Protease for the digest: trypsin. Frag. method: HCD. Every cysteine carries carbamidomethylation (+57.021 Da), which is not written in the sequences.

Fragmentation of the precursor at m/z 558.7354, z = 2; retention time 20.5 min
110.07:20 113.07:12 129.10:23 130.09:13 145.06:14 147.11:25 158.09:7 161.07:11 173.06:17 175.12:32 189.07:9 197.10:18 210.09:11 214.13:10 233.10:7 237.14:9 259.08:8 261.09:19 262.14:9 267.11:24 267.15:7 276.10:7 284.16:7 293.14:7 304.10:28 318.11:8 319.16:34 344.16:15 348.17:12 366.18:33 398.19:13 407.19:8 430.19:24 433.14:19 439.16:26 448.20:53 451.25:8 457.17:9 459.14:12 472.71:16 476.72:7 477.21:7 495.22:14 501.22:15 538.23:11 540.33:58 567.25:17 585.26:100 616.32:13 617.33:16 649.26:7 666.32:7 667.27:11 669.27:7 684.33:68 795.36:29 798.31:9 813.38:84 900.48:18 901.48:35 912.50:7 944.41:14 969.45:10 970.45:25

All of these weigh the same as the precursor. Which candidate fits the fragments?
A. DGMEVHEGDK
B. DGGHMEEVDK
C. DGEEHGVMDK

A fits best. Per candidate, the matched b and y ions number 17 for A, 6 for B and 6 for C.

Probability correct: 99%
Peak annotations:
110.07	immonium H
129.10	y1-H2O
130.09	y1-NH3
145.06	a2
147.11	y1
161.07	int(GM-CO)
173.06	b2
189.07	int(GM)
233.10	int(ME-CO)
237.14	int(VH)
261.09	int(ME)
262.14	y2
267.11	int(HE)
276.10	a3
293.14	y5++
304.10	b3
318.11	int(GME)
319.16	y3
348.17	int(EVH-H2O)
366.18	int(EVH)
398.19	y7-H2O++
407.19	y7++
430.19	y4-H2O
433.14	b4
439.16	int(HEGD)
448.20	y4
472.71	y8++
495.22	int(EVHE)
501.22	y9++
567.25	y5-H2O
585.26	y5
666.32	y6-H2O
669.27	b6
684.33	y6
795.36	y7-H2O
798.31	b7
813.38	y7
944.41	y8